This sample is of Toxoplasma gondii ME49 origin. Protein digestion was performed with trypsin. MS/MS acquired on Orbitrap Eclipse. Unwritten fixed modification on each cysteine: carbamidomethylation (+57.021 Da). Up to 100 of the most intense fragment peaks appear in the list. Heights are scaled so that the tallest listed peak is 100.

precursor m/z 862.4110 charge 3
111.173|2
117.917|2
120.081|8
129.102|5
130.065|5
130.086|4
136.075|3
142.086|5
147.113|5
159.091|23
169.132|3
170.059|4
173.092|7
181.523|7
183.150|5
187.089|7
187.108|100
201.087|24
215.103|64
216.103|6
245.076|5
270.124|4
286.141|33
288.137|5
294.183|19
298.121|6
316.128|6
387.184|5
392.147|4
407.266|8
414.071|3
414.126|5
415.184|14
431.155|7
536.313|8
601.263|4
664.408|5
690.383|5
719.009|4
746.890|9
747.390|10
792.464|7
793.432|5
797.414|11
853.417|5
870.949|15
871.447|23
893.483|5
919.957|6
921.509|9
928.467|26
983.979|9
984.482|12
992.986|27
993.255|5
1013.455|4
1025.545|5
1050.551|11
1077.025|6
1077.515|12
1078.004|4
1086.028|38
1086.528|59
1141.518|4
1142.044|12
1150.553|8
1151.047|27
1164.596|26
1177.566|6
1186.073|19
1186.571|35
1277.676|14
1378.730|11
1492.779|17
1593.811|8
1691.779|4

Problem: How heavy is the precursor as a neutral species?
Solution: 2584.211 Da, found by subtracting 1.00728 from the m/z and multiplying the difference by 3.

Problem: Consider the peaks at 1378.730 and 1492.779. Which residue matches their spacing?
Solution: The spacing of 114.049 matches asparagine (N), whose residue mass is 114.043.

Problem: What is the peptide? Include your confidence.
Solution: DVAEWEDFTNTLNEEQKELFK
Match confidence: firm, 99%

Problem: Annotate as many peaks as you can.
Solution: 120.081 Imm-F, 129.102 y1-H2O, 130.086 y1-NH3, 147.113 y1, 159.091 Imm-W, 173.092 internal AE-CO, 187.108 a2, 201.087 internal AE, 215.103 b2, 286.141 b3, 288.137 internal EW-CO, 294.183 y2, 298.121 internal EW-H2O, 316.128 internal EW, 392.147 internal EDF, 407.266 y3, 415.184 b4, 536.313 y4, 601.263 b5, 664.408 y5, 746.890 y12++, 747.390 y12++ isotope, 792.464 y6, 797.414 y13++, 870.949 y14++, 871.447 y14++ isotope, 919.957 y15-NH3++, 921.509 y7, 928.467 y15++, 983.979 y16-H2O++, 984.482 y16-NH3++, 992.986 y16++, 1050.551 y8, 1077.025 y17-H2O++, 1077.515 y17-NH3++, 1086.028 y17++, 1086.528 y17++ isotope, 1142.044 y18-NH3++, 1150.553 y18++, 1164.596 y9, 1177.566 y19-NH3++, 1186.073 y19++, 1186.571 y19++ isotope, 1277.676 y10, 1378.730 y11, 1492.779 y12, 1593.811 y13